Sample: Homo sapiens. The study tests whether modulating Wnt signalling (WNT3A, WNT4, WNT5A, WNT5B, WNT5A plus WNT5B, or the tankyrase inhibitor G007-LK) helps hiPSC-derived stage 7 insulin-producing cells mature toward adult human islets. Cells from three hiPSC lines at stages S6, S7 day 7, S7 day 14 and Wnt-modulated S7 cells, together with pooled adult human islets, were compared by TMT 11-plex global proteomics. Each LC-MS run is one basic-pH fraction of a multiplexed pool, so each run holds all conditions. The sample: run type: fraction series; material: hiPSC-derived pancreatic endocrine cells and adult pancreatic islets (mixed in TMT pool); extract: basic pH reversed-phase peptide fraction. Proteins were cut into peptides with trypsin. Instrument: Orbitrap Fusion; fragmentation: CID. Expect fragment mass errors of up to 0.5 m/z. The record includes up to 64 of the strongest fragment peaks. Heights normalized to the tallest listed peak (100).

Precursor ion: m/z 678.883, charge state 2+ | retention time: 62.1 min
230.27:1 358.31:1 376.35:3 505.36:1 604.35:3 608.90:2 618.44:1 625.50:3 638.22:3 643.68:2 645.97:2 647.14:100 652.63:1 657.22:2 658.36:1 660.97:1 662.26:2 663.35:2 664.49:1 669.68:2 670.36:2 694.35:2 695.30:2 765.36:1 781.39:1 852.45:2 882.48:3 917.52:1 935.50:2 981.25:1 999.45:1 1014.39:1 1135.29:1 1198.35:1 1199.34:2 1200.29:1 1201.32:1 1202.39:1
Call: [TMT6plex]-QM[Oxidation]SFLEK[TMT6plex]
How sure: probable, 90%
Mods: a TMT 6/10/11-plex tag on the N-terminus, oxidation on M2 and a TMT 6/10/11-plex tag on K7
Backbone bonds with an ion: 1 of 6
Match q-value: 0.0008
Protein match: Ribosome quality control complex subunit TCF25 (TCF25, Q9BQ70)
Position in protein: 350-356
Neutral mass: 1355.751 Da
Order not shown by the fragments: Q1-E6
Annotated peaks:
376.35 y1